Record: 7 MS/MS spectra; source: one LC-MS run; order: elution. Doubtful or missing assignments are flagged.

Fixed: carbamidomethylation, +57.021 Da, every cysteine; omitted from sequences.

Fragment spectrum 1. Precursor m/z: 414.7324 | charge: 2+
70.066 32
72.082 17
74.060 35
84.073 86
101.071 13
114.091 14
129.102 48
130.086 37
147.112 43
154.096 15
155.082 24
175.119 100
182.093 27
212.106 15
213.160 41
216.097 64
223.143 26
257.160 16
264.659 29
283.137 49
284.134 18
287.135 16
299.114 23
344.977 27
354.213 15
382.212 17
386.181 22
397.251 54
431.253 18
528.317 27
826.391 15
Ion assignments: no assignments
Possible peptides: no peptide assigned

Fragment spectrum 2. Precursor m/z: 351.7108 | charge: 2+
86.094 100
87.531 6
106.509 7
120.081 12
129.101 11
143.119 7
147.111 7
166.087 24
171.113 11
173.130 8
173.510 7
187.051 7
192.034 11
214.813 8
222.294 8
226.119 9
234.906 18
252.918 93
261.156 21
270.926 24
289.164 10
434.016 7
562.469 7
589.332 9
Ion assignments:
- imm(L/I), 86.094
- y1-H2O+, 129.101
- a2+, 143.119
- y1+, 147.111
- b2+, 171.113
- y2+, 261.156
- y6+, 589.332
Possible peptides:
  LGASINK [more likely than not]

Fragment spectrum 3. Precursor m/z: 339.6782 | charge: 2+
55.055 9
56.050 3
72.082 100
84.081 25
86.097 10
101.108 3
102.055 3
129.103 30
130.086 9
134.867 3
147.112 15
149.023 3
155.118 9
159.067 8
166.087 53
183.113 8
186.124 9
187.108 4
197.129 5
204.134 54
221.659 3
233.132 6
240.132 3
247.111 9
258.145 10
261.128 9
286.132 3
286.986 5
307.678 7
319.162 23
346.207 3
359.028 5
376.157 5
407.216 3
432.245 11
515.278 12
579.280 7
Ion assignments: no assignments
Possible peptides: none found

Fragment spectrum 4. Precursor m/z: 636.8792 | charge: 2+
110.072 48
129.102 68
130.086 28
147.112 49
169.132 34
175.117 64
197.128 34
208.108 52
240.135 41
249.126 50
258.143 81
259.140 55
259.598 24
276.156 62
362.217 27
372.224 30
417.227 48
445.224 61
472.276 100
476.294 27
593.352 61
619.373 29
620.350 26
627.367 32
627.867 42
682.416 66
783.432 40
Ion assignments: no assignments
Possible peptides: unknown

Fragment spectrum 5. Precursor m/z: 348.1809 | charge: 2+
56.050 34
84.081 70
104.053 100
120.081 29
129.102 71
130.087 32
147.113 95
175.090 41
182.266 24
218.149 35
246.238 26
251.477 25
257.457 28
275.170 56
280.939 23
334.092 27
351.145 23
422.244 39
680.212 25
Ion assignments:
- imm(K-NH3), 84.081
- imm(M), 104.053
- imm(F), 120.081
- y1-H2O+, 129.102
- y1-NH3+, 130.087
- y1+, 147.113
- a2+, 175.090
- y2+, 218.149
- y3+, 275.170
- y4+, 422.244
Possible peptides:
  MAAFGAK [highly likely]
Theoretical neutral mass: 694.3472 Da | Taxon: Streptococcus pneumoniae

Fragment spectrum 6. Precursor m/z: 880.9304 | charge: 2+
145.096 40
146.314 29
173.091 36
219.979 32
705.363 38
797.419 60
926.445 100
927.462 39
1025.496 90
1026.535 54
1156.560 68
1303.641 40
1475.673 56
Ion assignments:
- a2+, 145.096
- b2+, 173.091
- y7+, 797.419
- y8+, 926.445
- y10+, 1156.560
- y11+, 1303.641
- y13+, 1475.673
Possible peptides:
  TALGDFMVESAYSTLR [highly likely]
Theoretical neutral mass: 1759.8451 Da | Taxon: Streptococcus pneumoniae

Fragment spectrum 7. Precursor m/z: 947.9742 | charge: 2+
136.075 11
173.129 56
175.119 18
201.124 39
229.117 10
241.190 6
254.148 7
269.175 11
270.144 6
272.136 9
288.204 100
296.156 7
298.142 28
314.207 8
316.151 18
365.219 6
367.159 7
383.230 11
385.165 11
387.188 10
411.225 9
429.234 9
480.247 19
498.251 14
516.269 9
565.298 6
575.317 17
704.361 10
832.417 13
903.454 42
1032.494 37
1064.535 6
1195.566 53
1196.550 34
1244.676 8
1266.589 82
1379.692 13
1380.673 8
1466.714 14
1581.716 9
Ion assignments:
- imm(Y), 136.075
- a2+, 173.129
- y1+, 175.119
- b2+, 201.124
- int LD, 229.117
- y2+, 288.204
- int LDS-H2O, 298.142
- b3+, 314.207
- int LDS, 316.151
- int DSIA, 387.188
- b4-H2O+, 411.225
- b4+, 429.234
- b5-H2O+, 498.251
- b5+, 516.269
- y5+, 575.317
- y6+, 704.361
- y7+, 832.417
- y8+, 903.454
- y9+, 1032.494
- y10+, 1195.566
- y11+, 1266.589
- y12+, 1379.692
- y13+, 1466.714
Possible peptides:
  SILDSIAYEAQETADLR [almost certain]
Theoretical neutral mass: 1893.9320 Da | Taxon: Streptococcus pneumoniae

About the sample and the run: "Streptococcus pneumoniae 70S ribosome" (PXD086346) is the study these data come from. The specimen is from Streptococcus pneumoniae TIGR4. Purified 70S ribosomes were lysed in LDS buffer with nuclease. 20 µg of protein was run partway into a 10% Bis-Tris gel and Coomassie stained. Each lane was cut into three slices and digested with trypsin. LC-MS/MS on a Q Exactive HF. The sample was digested using trypsin. Instrument used: Q Exactive HF.